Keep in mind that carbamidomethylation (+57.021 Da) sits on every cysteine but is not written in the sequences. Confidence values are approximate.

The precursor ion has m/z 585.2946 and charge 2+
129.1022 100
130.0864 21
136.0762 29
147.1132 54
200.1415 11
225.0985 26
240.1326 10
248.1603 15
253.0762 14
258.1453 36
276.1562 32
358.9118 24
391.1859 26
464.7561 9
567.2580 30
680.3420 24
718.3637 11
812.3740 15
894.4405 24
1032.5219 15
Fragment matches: 129.10 = y1-18 | 130.09 = y1-17 | 147.11 = y1 | 225.10 = b2 | 258.15 = y2-18 | 276.16 = y2 | 391.19 = y3 | 567.26 = b5 | 680.34 = b6 | 718.36 = y6 | 894.44 = b8 | 1032.52 = y9
What it could be:
  HSNIDIVDEK (prob. 0.99)
PTMs: none
Molecular formula: C49H80N14O19
Calculated monoisotopic mass: 1168.5724 Da
Precursor mass error: +1.9 ppm
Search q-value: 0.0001
Observed mass: 1168.575 Da

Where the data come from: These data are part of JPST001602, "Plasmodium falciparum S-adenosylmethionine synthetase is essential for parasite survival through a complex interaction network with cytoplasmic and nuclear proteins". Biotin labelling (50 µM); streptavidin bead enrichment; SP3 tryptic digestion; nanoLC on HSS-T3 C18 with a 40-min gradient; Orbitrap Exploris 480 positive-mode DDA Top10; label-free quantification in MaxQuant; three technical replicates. The sample: organism: Plasmodium falciparum; strain: NF54; extract: streptavidin pull-down of biotinylated proteins; method: nanoLC-MS/MS Orbitrap Exploris 480 DDA positive mode. Peptides were produced with trypsin as the protease. For these spectra the fragmentation method was HCD.